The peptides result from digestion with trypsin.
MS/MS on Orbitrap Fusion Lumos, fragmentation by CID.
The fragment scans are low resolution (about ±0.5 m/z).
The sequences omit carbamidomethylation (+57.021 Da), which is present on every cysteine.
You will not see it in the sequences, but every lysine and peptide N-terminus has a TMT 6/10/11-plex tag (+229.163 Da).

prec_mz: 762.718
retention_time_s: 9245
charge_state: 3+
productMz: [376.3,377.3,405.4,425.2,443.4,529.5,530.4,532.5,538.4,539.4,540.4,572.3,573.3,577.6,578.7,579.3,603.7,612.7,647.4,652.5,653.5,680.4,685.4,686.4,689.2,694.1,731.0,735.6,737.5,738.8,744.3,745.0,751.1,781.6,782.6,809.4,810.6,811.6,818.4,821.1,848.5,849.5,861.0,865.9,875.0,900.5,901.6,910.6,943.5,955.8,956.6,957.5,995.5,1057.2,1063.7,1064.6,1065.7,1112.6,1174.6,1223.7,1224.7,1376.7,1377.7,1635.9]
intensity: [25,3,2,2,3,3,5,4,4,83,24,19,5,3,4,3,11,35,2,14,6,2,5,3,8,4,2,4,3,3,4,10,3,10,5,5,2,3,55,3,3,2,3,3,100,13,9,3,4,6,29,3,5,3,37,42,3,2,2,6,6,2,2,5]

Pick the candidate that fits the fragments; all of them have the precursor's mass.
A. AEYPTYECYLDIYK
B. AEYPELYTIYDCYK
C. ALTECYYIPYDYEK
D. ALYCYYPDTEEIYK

Best fit: D

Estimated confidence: 99%
Peaks accounted for:
376.3 → y(1)
539.4 → y(2)
652.5 → y(3)
781.6 → y(4)
910.6 → y(5)
1223.7 → y(8)
612.7 → y(8)^2+
694.1 → y(9)^2+
577.6 → b(3)
737.5 → b(4)
900.5 → b(5)
1063.7 → b(6)
1376.7 → b(9)
603.7 → y(8)-18^2+
377.3 → y(1) isotope
540.4 → y(2) isotope
653.5 → y(3) isotope
782.6 → y(4) isotope
901.6 → b(5) isotope
1377.7 → b(9) isotope